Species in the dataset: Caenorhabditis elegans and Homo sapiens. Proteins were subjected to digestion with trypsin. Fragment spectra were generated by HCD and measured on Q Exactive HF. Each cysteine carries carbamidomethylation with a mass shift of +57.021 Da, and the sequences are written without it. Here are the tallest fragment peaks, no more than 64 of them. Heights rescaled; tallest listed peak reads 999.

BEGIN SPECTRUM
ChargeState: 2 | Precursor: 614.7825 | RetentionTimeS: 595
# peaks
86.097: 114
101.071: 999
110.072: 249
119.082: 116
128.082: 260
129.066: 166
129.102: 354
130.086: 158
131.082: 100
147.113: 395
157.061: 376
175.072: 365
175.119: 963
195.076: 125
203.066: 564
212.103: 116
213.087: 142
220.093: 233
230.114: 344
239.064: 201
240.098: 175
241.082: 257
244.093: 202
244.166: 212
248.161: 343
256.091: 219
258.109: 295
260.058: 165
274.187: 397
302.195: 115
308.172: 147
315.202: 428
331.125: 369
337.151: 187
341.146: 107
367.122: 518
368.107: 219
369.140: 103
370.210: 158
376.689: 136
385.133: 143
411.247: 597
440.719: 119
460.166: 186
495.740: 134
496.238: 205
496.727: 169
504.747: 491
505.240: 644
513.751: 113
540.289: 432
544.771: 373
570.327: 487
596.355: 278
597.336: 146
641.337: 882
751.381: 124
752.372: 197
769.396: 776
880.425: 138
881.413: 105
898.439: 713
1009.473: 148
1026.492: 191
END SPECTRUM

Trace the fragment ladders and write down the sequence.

Taking the precursor at m/z 614.7825 with its charge of 2+, we get a neutral mass of 1227.550 Da.

Take water plus a proton (19.018) as the start and read the y series from the C-terminus:
y1 175.119: +156.101 = R
y2 274.187: +99.068 = V
y3 411.247: +137.060 = H
y4 540.289: +129.042 = E
y5 641.337: +101.048 = T
y6 769.396: +128.059 = Q
y7 898.439: +129.043 = E
y8 1026.492: +128.053 = Q
End of the y ladder to MH+: 202.07 = a gap that fits A + M, or D + S (order open)

Take a proton (1.007) as the start and read the b series from the N-terminus:
b2 203.066: +202.059 = a gap that fits A + M, or D + S (order open)
b3 331.125: +128.059 = Q
b4 460.166: +129.041 = E

These singly charged ions give only part of the sequence: <gap 202.059>QEQTEHVR.

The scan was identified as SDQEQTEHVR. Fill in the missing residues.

Gap 202.059 -> SD (202.059)
Total: 1227.548 Da calculated, 1227.550 Da from the precursor.

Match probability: 99%
Interpreted peaks: [(101.071, "imm. Q"), (110.072, "imm. H"), (175.072, "a2"), (175.119, "y1"), (203.066, "b2"), (212.103, "internal QT-18"), (230.114, "internal QT"), (240.098, "internal QE-18"), (244.093, "internal DQ"), (258.109, "internal QE"), (274.187, "y2"), (331.125, "b3"), (376.689, "y6-17^2"), (411.247, "y3"), (440.719, "y7-18^2"), (460.166, "b4"), (504.747, "y8-18^2"), (505.240, "y8-17^2"), (513.751, "y8^2"), (540.289, "y4"), (641.337, "y5"), (751.381, "y6-18"), (752.372, "y6-17"), (769.396, "y6"), (880.425, "y7-18"), (881.413, "y7-17"), (898.439, "y7"), (1009.473, "y8-17"), (1026.492, "y8")]